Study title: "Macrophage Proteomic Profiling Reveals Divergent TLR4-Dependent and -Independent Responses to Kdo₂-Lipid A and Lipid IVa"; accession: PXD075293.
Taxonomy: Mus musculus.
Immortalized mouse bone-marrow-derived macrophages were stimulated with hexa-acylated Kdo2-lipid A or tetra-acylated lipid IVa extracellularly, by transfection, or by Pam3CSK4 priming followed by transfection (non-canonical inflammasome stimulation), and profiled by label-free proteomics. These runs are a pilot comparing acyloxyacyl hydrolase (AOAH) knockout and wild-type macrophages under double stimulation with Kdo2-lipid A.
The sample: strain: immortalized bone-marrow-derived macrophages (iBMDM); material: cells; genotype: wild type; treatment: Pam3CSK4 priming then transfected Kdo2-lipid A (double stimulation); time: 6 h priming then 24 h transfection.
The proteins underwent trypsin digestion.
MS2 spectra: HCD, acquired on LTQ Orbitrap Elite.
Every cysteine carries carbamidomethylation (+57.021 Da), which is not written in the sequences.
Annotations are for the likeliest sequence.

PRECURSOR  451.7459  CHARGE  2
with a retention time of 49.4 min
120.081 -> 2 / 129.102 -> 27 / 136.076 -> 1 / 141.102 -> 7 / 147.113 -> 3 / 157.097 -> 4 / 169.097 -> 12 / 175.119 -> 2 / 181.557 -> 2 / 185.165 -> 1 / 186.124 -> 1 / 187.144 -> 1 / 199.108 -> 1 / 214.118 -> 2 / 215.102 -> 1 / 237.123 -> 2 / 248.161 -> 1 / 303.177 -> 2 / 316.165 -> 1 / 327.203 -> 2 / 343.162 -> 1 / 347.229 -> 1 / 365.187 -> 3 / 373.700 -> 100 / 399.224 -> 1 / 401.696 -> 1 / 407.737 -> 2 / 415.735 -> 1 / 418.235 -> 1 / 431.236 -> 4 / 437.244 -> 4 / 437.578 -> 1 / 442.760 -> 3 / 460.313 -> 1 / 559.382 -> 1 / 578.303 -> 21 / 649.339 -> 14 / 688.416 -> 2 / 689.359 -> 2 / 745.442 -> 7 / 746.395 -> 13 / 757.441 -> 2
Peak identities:
175.119 y1+ +R
303.177 y2+ +Q
431.236 y3+ +Q
578.303 y4+ +F
649.339 y5+ +A
746.395 y6+ +P
373.700 y6++
157.097 b2+ +GV
365.187 y6-NH3++
129.102 a2+
141.102 internal PA-CO
169.097 internal PA
316.165 internal PAF
120.081 F immonium
Proposed peptide: GVPAFQQR
Confidence: high, 99%
Formula: C40H63N13O11 | Precursor mass error: +0.3 ppm | Share of listed intensity explained: 81% | Bonds covered: 6 of 7 | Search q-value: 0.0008 | From protein: Ubiquitin-like protein ISG15 (Isg15, Q64339) | Neutral mass: 901.477 Da | Termini: one end was not made by the enzyme | Order taken from the database: G1-V2